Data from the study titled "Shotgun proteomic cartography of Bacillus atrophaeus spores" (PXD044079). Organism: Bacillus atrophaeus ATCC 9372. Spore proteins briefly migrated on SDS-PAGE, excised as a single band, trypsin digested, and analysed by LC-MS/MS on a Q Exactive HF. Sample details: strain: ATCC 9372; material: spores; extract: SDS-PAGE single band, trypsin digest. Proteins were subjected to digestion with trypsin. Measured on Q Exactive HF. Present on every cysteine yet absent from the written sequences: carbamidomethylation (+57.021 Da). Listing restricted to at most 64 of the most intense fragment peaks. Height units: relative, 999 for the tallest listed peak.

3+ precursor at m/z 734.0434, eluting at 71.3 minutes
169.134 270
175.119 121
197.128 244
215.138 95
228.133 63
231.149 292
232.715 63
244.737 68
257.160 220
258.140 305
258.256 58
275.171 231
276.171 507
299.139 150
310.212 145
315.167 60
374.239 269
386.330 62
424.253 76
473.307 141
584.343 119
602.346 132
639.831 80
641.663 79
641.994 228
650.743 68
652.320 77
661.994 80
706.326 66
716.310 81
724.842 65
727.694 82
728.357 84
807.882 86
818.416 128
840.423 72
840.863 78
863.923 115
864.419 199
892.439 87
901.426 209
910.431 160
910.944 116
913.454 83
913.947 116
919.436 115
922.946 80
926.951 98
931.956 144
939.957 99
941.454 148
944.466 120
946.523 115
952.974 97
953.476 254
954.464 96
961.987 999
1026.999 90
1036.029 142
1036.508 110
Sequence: KFPVLNTSIDDKTDEVVQK and an aluminium ion in place of three protons (+23.958 Da), position not fixed by the fragments (confidence 0.40) or other (confidence 0.60)
Interpreted peaks:
275.171,y2
374.239,y3
473.307,y4
602.346,y5
818.416,y7
946.523,y8
1036.508,y18 2+
276.171,b2
864.419,b15 2+
913.947,b16 2+
257.160,y2-H2O
258.140,y2-NH3
584.343,y5-H2O
228.133,b4-NH3 2+
954.464,b17-H2O 2+
728.357,precursor-NH3 3+
310.212,int. PVL
424.253,int. PVLN